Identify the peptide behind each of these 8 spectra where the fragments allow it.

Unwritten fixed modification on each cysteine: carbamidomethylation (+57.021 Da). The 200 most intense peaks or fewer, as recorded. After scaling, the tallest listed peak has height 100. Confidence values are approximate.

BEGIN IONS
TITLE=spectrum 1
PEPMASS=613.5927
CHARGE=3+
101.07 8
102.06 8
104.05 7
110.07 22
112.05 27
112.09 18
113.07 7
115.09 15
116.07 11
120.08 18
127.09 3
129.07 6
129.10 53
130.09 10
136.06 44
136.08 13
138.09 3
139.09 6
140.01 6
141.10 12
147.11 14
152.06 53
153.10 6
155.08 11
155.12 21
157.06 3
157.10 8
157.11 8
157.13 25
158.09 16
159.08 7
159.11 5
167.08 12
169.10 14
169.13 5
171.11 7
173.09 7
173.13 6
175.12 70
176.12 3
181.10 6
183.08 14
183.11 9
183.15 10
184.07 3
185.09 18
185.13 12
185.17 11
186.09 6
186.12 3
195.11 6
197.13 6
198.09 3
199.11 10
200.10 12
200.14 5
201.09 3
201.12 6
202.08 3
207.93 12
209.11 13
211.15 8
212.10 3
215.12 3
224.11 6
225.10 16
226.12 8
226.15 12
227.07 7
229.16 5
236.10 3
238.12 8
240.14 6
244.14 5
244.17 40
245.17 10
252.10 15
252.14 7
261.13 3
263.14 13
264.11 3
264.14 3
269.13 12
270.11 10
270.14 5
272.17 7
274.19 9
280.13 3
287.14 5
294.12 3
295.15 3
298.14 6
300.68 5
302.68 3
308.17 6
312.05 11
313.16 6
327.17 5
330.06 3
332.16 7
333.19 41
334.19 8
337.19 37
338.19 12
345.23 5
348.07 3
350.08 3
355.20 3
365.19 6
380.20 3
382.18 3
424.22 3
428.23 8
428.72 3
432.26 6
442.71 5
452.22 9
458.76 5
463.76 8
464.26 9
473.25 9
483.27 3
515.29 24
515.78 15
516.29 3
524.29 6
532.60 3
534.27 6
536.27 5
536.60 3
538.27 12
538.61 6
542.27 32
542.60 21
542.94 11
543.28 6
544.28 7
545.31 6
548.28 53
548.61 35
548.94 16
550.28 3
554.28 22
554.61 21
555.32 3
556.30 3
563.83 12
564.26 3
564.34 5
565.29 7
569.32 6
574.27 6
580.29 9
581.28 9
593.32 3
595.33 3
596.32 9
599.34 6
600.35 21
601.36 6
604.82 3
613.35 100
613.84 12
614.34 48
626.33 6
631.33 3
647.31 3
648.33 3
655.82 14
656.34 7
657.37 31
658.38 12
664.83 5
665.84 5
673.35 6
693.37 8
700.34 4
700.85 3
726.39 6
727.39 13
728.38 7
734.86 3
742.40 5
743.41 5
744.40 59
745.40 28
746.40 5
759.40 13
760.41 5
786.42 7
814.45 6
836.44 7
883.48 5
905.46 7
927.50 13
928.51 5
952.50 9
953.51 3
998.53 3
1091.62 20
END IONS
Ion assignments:
175.12  y1
333.19  y3
759.40  y7
244.17  b2
542.27  y10-H3PO4^2
647.31  b11-H3PO4^2
129.10  a1
157.13  y1-H2O or b3-H3PO4^2
760.41  y7+i
Candidate: RSS[Phospho]SCS[Phospho]VRPTLDTGR [uncertain, 60%] / RS[Phospho]SSCS[Phospho]VRPTLDTGR [outside chance, 10%] / RSSS[Phospho]CS[Phospho]VRPTLDTGR [outside chance, 10%] / RSS[Phospho]SCSVRPT[Phospho]LDTGR [outside chance, 10%]
The fragments leave the site open.

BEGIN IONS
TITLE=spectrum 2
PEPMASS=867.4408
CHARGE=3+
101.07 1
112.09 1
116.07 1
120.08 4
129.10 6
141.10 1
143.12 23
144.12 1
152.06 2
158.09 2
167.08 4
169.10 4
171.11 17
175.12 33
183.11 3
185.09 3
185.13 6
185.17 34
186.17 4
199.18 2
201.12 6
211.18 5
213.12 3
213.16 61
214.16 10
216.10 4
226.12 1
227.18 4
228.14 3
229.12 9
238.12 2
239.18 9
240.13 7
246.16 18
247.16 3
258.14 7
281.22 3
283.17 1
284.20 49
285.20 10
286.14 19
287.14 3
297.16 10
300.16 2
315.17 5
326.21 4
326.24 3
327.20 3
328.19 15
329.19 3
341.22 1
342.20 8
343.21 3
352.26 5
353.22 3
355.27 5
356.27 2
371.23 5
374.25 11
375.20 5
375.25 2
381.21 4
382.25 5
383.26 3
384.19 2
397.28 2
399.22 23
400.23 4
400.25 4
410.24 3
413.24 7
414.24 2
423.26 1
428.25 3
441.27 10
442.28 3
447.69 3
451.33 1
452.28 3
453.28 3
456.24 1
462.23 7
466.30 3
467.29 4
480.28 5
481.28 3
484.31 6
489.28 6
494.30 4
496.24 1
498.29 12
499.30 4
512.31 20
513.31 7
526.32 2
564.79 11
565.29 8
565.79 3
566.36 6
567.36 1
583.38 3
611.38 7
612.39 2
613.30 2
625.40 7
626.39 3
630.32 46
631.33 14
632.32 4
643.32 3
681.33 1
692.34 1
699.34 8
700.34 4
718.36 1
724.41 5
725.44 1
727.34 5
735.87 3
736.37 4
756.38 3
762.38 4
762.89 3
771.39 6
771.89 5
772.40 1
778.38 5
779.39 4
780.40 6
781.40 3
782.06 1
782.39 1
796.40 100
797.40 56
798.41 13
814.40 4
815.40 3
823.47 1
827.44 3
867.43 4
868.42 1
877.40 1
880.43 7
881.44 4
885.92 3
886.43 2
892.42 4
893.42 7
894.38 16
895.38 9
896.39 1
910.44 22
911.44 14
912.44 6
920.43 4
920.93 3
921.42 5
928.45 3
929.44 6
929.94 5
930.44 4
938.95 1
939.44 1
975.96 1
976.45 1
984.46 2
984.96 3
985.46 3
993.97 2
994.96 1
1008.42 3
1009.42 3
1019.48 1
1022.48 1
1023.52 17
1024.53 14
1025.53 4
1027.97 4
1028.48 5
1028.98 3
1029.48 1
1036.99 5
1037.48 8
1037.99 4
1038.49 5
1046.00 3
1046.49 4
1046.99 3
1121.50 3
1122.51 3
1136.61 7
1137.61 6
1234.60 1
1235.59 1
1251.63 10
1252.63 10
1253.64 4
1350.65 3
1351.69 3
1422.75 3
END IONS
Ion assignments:
175.12  y1
246.16  y2
630.32  y5
797.40  y6
399.22  y6^2
143.12  b2^2
910.44  b7
1122.51  b9
1235.59  b10
1350.65  b11
229.12  y2-NH3
699.34  y6-H3PO4
892.42  b7-H2O
631.33  y5+i
700.34  y6-H3PO4+i
798.41  y6+i
911.44  b7+i
1351.69  b11+i
Candidate: QRLDLHM[Oxidation]DPIDLRLAS[Phospho]VREAR [probable, 95%]

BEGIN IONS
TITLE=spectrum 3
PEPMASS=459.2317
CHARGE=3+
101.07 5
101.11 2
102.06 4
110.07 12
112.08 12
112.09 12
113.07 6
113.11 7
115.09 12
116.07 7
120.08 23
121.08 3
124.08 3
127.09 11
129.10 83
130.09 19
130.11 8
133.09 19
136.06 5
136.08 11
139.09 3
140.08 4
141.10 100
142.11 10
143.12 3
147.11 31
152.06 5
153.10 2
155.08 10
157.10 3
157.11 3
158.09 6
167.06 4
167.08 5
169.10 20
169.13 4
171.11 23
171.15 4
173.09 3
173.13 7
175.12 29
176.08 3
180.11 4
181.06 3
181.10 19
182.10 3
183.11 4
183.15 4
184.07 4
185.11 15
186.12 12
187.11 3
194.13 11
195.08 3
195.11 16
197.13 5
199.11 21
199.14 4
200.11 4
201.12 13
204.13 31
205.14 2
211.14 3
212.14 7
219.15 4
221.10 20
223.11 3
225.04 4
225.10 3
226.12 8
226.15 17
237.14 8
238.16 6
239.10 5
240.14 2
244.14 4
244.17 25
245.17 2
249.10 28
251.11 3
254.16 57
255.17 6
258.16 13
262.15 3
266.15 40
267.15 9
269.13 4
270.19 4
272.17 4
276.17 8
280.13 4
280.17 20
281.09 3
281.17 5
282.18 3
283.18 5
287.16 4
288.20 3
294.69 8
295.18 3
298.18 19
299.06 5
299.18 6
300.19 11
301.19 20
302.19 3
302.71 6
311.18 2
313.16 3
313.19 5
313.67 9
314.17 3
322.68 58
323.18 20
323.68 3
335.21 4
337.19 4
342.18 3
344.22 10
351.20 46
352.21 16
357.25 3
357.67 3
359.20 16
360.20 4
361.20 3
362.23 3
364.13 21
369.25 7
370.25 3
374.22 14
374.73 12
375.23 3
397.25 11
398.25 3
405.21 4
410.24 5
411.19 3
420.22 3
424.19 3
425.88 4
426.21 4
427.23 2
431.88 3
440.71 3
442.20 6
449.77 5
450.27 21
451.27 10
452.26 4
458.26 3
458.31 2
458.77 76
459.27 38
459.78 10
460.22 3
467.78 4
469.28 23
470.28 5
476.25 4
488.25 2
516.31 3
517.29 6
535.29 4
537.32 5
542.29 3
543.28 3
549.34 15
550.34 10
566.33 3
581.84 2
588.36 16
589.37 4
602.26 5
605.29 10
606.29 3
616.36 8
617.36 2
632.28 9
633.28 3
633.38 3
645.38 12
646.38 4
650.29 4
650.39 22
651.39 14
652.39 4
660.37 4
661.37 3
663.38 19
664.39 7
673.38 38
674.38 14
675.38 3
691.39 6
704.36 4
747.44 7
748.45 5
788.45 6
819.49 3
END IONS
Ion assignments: none made
Candidate: unassigned

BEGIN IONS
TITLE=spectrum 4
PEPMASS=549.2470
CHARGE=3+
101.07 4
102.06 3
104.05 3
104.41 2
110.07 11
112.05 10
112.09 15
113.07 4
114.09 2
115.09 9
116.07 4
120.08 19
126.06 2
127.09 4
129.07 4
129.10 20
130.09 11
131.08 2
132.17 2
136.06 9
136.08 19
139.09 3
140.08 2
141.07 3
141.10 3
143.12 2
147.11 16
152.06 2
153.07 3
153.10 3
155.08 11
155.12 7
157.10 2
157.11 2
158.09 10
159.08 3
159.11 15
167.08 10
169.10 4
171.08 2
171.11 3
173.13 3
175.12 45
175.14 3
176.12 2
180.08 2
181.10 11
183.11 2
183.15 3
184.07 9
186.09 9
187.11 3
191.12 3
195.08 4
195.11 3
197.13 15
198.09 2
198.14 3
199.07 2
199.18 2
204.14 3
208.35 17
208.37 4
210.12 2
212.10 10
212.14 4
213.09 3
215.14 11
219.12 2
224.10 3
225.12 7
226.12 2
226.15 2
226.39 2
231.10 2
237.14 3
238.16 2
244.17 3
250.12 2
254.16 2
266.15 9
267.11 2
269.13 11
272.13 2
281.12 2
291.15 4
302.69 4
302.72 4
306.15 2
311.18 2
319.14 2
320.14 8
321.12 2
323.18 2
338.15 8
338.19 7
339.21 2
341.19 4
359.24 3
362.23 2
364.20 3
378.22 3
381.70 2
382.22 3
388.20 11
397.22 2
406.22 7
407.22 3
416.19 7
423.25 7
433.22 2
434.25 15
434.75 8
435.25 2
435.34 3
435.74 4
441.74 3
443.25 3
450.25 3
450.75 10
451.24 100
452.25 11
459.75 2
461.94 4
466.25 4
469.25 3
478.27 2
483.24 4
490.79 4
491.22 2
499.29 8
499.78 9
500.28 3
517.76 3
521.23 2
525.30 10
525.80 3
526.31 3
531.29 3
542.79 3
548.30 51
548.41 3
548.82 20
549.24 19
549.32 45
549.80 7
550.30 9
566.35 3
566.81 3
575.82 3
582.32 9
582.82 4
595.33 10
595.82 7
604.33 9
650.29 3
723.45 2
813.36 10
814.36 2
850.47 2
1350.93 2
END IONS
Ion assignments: none made
Candidate: none found

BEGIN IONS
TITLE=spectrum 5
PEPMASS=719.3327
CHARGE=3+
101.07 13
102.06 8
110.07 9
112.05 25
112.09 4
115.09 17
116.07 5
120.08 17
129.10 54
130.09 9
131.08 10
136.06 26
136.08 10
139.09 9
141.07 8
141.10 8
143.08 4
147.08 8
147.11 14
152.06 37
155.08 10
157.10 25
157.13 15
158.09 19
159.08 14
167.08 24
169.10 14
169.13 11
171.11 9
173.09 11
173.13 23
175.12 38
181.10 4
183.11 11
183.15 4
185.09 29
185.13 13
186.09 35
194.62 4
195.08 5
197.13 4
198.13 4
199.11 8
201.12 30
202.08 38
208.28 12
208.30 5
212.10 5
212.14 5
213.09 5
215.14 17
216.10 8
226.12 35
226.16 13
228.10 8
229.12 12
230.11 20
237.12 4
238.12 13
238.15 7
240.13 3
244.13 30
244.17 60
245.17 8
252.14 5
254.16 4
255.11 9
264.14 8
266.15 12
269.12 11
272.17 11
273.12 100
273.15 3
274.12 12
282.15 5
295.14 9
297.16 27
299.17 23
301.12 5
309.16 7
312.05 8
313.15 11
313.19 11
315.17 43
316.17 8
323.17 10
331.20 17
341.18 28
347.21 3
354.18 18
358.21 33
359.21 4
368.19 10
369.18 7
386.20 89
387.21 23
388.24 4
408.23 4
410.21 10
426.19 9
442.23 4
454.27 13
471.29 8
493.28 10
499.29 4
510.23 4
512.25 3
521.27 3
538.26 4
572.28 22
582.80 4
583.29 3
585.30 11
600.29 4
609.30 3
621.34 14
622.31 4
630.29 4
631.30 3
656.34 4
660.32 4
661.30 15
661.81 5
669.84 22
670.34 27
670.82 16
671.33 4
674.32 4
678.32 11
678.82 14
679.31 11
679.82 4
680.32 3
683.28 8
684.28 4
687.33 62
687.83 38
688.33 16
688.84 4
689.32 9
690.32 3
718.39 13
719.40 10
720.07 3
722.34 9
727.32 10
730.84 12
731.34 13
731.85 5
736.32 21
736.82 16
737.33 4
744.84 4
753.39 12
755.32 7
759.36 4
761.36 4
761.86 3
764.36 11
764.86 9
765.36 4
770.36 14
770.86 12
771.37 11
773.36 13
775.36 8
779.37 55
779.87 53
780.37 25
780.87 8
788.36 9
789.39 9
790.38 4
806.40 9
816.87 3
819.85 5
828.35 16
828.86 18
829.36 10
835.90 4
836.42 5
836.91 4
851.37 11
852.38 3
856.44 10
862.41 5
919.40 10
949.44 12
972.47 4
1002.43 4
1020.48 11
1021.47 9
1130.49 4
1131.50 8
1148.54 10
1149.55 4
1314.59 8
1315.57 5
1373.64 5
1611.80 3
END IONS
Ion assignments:
147.11  y1
244.17  y2
683.28  y5
779.87  y12^2
828.35  y13^2
386.20  b3
779.37  b6
226.12  y2-H2O
240.13  b2-H2O
368.19  b3-H2O
761.36  b6-H2O
341.18  b6-H3PO4^2
471.29  b8-H3PO4^2
583.29  b10-H3PO4^2
230.11  a2
358.21  a3
129.10  a1 or y1-H2O
387.21  b3+i
684.28  y5+i
Candidate: RTQDPT[Phospho]IM[Oxidation]GS[Phospho]PIPRWPK [probable, 90%]

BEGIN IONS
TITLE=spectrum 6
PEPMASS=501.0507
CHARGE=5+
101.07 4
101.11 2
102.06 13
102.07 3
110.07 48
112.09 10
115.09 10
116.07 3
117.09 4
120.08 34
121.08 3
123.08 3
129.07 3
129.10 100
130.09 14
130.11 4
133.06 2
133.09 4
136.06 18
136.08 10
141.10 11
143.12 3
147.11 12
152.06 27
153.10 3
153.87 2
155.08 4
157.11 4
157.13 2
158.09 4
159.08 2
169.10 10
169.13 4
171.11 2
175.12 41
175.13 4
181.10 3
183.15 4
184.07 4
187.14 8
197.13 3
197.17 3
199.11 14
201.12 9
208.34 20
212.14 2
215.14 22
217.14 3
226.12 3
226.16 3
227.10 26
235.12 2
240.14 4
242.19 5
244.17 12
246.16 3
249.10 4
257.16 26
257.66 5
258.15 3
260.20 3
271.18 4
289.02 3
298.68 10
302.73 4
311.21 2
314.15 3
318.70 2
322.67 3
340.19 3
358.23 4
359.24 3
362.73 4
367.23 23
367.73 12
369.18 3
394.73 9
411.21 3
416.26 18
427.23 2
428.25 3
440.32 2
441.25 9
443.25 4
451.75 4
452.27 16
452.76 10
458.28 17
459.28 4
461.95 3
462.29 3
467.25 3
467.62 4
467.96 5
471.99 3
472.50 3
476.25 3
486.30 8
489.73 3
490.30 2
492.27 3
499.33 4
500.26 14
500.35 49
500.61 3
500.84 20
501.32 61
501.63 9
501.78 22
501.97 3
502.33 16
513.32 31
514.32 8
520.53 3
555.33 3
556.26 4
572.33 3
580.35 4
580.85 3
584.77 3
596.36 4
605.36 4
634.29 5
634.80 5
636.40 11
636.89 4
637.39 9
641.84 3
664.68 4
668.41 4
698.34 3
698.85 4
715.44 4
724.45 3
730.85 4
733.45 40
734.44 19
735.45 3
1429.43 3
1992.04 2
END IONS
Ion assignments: none made
Candidate: unassigned

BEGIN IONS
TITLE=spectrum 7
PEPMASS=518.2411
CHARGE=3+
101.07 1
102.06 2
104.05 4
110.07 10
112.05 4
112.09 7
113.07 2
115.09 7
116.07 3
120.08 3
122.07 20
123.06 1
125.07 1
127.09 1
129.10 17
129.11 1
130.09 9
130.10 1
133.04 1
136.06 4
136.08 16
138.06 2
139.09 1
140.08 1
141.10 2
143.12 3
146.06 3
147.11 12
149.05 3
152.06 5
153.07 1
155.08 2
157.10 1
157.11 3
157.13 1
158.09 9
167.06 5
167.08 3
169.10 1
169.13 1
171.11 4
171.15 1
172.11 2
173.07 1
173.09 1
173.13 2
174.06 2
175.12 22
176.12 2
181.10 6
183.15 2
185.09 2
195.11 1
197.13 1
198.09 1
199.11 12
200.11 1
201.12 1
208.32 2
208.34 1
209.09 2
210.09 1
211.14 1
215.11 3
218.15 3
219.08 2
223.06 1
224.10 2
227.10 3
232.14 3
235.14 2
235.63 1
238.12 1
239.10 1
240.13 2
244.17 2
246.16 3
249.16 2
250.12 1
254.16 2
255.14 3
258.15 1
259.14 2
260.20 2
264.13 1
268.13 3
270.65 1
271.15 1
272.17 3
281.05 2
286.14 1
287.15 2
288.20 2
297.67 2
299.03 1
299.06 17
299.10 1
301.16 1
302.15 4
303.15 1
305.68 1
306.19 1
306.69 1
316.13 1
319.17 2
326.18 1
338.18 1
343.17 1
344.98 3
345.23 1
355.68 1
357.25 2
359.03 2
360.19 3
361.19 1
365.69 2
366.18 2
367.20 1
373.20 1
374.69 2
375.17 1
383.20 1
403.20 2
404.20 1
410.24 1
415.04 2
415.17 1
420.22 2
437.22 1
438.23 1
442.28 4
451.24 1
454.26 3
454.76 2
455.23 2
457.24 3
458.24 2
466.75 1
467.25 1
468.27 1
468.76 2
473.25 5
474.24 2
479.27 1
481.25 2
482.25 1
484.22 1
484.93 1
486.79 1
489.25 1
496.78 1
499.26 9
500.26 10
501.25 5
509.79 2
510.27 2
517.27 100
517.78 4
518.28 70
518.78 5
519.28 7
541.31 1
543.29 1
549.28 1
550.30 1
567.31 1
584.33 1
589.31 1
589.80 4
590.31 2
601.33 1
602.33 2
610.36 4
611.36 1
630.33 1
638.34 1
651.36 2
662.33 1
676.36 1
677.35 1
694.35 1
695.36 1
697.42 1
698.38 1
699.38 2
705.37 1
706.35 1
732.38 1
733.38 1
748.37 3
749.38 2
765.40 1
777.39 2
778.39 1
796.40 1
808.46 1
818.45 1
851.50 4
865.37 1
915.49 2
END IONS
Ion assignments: none made
Candidate: none found

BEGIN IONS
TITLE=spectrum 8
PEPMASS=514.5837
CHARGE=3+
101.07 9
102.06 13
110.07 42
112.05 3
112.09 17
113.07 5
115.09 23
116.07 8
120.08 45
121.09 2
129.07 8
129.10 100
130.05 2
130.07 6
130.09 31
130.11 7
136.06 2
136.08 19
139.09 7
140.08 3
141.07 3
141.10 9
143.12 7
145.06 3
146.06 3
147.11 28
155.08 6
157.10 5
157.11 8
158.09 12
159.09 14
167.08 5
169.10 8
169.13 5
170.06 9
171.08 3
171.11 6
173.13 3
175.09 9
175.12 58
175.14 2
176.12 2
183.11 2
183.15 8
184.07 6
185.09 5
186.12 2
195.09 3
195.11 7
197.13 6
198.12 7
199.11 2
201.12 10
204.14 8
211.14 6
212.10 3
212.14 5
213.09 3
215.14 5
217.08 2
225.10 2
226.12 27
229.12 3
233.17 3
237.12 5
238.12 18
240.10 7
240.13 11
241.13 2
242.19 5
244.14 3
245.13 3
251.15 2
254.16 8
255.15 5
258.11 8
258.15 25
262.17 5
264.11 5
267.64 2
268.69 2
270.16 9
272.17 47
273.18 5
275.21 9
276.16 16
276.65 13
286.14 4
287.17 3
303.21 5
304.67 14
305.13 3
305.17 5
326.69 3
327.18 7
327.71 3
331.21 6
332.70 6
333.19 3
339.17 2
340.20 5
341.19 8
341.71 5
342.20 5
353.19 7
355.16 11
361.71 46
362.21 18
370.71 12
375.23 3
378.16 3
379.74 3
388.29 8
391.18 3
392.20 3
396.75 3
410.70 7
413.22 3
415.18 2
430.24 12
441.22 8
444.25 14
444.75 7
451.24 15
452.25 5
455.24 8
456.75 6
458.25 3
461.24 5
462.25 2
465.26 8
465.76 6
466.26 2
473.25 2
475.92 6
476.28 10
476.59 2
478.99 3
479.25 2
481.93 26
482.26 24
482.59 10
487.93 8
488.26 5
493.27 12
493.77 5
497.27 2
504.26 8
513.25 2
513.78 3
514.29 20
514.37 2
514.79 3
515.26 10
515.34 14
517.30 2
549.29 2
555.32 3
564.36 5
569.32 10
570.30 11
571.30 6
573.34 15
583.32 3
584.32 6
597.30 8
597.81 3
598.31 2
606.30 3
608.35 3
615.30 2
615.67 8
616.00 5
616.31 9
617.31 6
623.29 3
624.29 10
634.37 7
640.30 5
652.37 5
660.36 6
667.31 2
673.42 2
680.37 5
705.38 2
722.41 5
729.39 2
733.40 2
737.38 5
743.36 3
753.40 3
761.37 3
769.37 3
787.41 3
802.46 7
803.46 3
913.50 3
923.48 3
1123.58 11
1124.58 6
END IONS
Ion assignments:
147.11  y1
569.32  y4
242.19  b2
608.35  b5
304.67  b5^2
722.41  b6
361.71  b6^2
129.10  y1-H2O
276.16  y2-H2O
101.07  a1
481.93  prec-H3PO4^3
120.08  immonium F
Candidate: QLAKS[Phospho]NPGPKM[Oxidation]FK [probable, 90%]

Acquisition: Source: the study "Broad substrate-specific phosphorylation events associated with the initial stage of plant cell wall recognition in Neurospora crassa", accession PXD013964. Material from Neurospora crassa was analysed. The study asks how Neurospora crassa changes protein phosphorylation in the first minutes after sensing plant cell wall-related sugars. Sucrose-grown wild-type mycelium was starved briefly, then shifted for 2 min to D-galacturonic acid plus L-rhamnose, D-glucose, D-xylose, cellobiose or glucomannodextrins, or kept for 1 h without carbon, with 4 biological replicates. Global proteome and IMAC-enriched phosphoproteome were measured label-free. Which instrument? Q Exactive. Fragment tolerance: 0.5 m/z.